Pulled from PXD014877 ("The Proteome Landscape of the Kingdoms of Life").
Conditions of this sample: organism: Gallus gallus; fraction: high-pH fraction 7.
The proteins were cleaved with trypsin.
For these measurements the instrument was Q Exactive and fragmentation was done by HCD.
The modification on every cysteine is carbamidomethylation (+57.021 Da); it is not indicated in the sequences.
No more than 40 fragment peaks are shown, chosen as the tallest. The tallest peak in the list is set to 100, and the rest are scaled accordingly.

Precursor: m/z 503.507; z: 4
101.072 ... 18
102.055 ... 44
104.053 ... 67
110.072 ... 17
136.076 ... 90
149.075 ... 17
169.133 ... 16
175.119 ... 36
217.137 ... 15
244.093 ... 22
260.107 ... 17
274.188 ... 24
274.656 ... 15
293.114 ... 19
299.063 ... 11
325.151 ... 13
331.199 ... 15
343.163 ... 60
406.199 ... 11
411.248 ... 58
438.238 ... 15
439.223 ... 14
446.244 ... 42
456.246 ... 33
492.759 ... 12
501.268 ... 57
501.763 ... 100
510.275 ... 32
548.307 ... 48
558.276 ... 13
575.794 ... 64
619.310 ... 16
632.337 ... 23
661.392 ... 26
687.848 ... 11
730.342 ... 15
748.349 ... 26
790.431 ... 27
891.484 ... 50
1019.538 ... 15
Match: QDVIYELMQTELHHVR
Confidence in the match: very strong, 99%
Modifications: none
Calculated monoisotopic mass: 2009.9993 Da
Intensity explained: 93%
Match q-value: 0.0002
Source protein: Rho/Rac guanine nucleotide exchange factor 2 (ARHGEF2, A0A8V1A3N6)
Order not fixed by the main ion series: Q1-D2
Peak labels:
175.12 y1
274.19 y2
411.25 y3
548.31 y4
274.66 y4^2
661.39 y5
331.20 y5^2
790.43 y6
891.48 y7
446.24 y7^2
1019.54 y8
510.28 y8^2
575.79 y9^2
632.34 y10^2
244.09 b2
343.16 b3
456.25 b4
619.31 b5
748.35 b6
501.27 y8-18^2
501.76 y8-17^2
687.85 y11-18^2
325.15 b3-18
438.24 b4-18
439.22 b4-17
730.34 b6-18
101.07 a1
260.11 internal MQ
293.11 internal YE
406.20 internal IYE
102.06 immonium E
104.05 immonium M
110.07 immonium H
136.08 immonium Y